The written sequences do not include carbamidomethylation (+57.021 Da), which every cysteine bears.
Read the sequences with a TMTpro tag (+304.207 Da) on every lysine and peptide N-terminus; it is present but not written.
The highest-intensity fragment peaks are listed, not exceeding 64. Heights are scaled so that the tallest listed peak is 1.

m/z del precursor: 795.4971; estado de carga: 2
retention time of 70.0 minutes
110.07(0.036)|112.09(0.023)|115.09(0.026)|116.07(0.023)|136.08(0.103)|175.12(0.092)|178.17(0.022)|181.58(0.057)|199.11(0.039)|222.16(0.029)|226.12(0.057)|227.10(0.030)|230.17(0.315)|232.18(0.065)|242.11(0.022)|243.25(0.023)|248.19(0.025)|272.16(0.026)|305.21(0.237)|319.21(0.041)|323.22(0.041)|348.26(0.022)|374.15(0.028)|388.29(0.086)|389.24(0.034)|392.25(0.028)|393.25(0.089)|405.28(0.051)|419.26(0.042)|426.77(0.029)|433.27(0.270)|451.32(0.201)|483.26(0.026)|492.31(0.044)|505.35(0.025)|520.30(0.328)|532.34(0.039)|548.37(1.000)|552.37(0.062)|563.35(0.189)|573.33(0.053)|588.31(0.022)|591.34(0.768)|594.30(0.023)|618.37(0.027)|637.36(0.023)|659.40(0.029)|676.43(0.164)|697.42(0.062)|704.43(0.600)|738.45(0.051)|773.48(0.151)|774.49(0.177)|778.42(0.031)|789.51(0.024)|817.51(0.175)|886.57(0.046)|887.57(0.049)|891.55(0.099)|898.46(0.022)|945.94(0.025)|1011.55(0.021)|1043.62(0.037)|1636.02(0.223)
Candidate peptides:
* QSAILPQPK 99%
Mods: only the fixed ones | Mass error: -0.1 ppm | Explained intensity: 65% | Cleavages seen: 8 of 8 | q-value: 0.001 | Precursor neutral mass: 1588.980 Da | Residues the ladder does not order: none
Peaks accounted for: 226.12 [int. PQ] | 272.16 [int. SAI] | 305.21 [whole tag] | 405.28 [a1] | 433.27 [b1] | 451.32 [y1] | 492.31 [a2] | 520.30 [b2] | 548.37 [y2] | 563.35 [a3] | 573.33 [b3-H2O] | 591.34 [b3] | 659.40 [y3-NH3] | 676.43 [y3] | 704.43 [b4] | 773.48 [y4] | 789.51 [a5] | 817.51 [b5] | 886.57 [y5] | 887.57 [y5 isotope]

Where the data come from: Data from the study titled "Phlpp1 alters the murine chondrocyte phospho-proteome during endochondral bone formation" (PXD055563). The analysed material came from Mus musculus. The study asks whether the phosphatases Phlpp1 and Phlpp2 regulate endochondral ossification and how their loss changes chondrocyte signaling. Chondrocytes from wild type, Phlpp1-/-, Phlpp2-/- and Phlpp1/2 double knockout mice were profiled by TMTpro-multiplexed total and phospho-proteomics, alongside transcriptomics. enzyme=trypsin. MS instrument: Orbitrap Fusion Lumos.